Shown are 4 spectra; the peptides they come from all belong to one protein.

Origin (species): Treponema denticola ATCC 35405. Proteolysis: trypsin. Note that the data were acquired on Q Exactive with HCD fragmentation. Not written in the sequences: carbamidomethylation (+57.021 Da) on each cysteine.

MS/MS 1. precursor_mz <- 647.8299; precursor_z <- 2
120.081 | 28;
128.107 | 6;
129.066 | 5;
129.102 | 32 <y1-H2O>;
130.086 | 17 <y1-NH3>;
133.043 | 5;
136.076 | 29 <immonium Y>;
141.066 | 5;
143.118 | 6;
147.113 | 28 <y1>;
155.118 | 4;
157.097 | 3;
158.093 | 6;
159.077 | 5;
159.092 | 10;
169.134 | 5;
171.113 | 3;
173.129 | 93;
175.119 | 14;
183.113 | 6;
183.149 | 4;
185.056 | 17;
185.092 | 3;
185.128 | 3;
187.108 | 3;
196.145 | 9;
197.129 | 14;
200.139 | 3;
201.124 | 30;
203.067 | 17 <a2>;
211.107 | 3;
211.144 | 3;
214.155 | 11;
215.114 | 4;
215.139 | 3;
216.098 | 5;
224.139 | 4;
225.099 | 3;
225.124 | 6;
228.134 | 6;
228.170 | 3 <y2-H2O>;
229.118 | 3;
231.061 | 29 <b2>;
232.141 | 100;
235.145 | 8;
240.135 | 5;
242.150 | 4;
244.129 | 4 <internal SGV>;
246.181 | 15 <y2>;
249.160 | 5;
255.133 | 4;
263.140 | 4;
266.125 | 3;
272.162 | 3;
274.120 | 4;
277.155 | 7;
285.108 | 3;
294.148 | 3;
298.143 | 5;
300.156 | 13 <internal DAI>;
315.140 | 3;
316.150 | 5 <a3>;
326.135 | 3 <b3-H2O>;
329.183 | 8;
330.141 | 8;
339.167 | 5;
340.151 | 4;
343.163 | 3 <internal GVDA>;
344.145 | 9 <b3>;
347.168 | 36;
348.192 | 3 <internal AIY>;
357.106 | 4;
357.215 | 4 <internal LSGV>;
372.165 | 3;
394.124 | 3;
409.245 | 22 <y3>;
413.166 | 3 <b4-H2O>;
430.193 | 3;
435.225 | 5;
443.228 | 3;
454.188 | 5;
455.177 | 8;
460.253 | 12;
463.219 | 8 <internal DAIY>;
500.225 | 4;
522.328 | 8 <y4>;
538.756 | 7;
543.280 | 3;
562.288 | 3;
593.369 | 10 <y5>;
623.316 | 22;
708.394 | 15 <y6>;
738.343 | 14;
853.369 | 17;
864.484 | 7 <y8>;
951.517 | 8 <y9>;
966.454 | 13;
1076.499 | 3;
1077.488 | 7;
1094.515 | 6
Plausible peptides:
#1 DDLSGVDAIYVK 99%

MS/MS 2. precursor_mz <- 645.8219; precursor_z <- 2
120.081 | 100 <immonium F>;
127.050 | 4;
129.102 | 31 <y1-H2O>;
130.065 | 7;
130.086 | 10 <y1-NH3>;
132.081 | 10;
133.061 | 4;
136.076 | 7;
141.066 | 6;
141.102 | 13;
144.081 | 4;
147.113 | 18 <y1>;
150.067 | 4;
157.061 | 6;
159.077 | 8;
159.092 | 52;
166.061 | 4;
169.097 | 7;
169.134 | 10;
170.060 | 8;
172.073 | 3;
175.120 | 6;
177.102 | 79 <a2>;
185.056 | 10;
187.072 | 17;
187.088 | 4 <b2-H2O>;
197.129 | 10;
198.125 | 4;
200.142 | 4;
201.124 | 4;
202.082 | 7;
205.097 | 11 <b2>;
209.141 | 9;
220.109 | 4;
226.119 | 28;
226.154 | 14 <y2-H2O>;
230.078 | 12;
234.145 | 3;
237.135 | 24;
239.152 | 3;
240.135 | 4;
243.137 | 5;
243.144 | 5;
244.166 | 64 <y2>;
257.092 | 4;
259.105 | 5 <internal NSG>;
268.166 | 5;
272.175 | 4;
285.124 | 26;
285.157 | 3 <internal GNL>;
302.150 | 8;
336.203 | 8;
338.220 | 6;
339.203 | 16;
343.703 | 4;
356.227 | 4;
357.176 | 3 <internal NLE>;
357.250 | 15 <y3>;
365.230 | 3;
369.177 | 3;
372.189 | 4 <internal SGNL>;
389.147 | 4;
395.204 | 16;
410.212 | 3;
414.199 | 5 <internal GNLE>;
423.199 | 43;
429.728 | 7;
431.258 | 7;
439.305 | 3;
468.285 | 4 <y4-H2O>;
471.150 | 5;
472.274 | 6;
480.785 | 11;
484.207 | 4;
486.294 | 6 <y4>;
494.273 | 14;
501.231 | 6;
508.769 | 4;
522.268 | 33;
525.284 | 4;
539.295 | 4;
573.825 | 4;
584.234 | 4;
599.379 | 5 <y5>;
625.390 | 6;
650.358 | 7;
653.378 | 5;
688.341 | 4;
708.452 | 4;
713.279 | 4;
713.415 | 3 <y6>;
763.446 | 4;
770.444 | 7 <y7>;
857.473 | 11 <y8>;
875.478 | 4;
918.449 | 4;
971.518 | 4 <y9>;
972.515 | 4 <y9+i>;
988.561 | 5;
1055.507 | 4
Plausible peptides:
#1 GFDNSGNLELPK 99%

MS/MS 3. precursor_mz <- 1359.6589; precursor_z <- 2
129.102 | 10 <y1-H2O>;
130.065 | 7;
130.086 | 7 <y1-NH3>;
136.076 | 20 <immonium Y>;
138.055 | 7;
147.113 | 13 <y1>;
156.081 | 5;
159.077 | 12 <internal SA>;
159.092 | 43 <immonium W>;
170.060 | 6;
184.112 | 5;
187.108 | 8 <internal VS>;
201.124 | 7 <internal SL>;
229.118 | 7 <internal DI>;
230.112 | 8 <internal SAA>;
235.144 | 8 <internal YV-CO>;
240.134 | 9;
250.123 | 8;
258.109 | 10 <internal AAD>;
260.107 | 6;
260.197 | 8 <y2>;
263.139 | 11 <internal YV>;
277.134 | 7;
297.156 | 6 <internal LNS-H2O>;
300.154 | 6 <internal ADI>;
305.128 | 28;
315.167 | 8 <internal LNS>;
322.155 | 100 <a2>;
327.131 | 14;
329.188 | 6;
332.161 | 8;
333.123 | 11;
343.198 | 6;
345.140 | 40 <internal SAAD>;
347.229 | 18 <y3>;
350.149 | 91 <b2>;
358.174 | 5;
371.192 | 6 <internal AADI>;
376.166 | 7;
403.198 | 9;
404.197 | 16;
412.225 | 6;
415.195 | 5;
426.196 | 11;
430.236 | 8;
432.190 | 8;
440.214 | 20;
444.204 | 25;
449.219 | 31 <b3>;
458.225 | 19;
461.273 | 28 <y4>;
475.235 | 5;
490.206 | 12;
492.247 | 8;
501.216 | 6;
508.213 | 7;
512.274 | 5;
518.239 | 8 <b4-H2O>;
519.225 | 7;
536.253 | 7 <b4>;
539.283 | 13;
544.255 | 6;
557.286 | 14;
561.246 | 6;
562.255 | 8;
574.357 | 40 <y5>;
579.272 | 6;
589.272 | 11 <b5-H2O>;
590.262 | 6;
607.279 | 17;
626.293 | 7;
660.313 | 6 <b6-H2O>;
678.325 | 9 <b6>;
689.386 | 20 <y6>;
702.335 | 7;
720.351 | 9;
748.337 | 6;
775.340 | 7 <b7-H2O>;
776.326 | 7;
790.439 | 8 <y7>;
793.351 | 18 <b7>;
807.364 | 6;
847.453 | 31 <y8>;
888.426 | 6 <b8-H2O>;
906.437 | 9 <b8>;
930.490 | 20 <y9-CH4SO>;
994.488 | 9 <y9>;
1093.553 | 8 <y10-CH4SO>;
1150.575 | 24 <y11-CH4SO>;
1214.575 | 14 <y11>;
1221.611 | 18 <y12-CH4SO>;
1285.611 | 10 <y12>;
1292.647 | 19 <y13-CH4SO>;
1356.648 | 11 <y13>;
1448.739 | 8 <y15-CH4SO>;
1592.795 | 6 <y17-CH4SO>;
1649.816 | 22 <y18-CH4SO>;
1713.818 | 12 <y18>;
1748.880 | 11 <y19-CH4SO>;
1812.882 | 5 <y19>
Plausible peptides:
#1 WYVSAADIVGGSGVAAGYM(+15.99)GTDLNSLK 99%

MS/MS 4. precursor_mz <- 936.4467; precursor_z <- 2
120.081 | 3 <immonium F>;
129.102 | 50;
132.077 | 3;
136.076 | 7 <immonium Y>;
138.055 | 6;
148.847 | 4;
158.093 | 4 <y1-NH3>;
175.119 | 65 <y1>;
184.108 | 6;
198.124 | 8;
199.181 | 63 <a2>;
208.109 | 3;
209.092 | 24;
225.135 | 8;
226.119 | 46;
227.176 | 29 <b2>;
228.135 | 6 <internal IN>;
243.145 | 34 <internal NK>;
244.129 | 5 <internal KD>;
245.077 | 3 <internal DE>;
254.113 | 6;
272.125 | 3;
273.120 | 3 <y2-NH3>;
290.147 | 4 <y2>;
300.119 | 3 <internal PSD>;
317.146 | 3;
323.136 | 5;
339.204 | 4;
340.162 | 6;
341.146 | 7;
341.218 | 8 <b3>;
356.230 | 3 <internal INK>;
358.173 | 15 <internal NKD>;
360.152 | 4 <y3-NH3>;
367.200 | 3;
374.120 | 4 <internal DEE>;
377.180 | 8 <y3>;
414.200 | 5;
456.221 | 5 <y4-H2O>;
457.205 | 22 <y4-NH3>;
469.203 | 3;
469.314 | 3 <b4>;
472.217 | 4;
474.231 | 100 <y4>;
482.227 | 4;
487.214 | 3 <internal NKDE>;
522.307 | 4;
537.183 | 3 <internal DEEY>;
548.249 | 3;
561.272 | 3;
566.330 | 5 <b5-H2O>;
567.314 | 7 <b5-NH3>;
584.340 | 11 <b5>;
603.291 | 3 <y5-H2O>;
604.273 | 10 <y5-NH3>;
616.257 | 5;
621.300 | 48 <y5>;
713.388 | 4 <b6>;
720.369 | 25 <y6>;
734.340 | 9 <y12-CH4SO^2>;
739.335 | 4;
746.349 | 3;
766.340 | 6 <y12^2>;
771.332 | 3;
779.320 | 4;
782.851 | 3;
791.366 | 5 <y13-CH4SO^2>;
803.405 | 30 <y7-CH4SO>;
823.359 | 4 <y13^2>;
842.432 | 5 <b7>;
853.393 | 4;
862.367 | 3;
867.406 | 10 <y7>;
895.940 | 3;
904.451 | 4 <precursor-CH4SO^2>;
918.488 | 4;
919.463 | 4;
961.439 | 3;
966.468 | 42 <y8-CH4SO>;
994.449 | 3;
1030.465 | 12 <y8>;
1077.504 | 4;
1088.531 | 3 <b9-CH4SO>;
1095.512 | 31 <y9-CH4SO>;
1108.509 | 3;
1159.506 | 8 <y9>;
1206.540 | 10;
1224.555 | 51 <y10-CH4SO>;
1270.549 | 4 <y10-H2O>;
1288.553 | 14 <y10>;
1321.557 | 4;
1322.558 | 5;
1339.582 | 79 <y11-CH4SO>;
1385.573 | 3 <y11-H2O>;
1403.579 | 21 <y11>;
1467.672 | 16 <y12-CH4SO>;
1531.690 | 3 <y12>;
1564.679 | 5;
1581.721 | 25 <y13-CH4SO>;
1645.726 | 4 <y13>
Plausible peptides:
#1 LINKDEEYM(+15.99)VFPSDR 99%

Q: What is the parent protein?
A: Conserved domain protein (TDE_1664, Q73M46).

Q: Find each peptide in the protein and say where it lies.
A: GFDNSGNLELPK (95-106), WYVSAADIVGGSGVAAGYMGTDLNSLK (142-168), LINKDEEYMVFPSDR (227-241), DDLSGVDAIYVK (263-274).

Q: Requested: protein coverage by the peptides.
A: Covered residues: 66/346 (19%).